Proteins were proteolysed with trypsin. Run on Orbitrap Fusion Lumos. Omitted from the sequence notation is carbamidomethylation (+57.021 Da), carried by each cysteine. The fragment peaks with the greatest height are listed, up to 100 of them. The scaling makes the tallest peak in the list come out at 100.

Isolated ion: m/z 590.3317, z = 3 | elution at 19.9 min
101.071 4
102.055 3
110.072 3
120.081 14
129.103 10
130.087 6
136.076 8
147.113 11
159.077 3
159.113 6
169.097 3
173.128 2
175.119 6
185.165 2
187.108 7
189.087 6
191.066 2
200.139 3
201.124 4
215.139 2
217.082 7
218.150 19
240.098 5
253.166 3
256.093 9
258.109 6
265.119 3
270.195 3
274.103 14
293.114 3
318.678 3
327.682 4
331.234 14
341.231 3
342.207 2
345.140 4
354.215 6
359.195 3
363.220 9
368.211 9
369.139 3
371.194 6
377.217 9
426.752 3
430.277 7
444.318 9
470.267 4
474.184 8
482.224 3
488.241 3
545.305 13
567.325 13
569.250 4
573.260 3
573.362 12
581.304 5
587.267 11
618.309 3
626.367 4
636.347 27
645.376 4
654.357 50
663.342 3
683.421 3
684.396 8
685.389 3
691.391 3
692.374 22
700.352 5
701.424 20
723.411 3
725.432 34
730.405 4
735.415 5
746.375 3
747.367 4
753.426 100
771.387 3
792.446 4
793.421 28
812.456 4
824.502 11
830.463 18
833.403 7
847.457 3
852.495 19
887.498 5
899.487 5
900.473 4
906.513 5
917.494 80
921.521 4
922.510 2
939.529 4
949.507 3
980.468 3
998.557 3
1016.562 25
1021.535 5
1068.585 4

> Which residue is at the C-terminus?
That is lysine (K).

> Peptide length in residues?
Residues: 16.

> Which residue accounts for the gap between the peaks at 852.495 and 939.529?
Gap: 87.034 | Match: serine (S) | Residue mass: 87.032

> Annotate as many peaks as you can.
y1 147.113, y2 218.150, y3 331.234, y4 444.318, y5 573.362, y6 701.424, y7 830.463, y8 917.494, y9 1016.562, b2 270.195, b3 341.231, b5 567.325, b6 654.357, b6++ 327.682, b7 753.426, b7++ 377.217, b8 852.495, b8++ 426.752, b9 939.529, b9++ 470.267, b12++ 663.342, y1-H2O 129.103, y1-NH3 130.087, y2-H2O 200.139, y2-NH3 201.124, y6-NH3 684.396, y6-H2O++ 342.207, y7-H2O 812.456, y8-H2O 899.487, y8-NH3 900.473, y9-H2O 998.557, b2-NH3 253.166, b6-H2O 636.347, b6-H2O++ 318.678, b7-H2O 735.415, b7-H2O++ 368.211, b9-H2O 921.521, a6 626.367, a7 725.432, a8 824.502, internal SV-CO 159.113, internal AP 169.097, internal SV 187.108, internal ES-CO 189.087, internal ES 217.082, internal EQ-H2O 240.098, internal EQ 258.109, internal SEQ 345.140, internal QEL 371.194, internal SEQE 474.184, immonium Q 101.071, immonium E 102.055

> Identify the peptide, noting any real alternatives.
LRAPESVVSEQELIAK
Confidence in the match: 99%
Could also be: -

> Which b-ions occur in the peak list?
b2, b3, b5, b6, b7, b8, b9 and b12.

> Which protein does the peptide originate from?
Phosphate ABC transporter substrate-binding protein (VC_2455, Q9KPB8), residues 94 to 109.

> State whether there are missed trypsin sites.
The number of missed sites is 1: after R2.

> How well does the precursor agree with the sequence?
The calculated m/z equals 590.3316; accordingly, the error equals +0.1 ppm.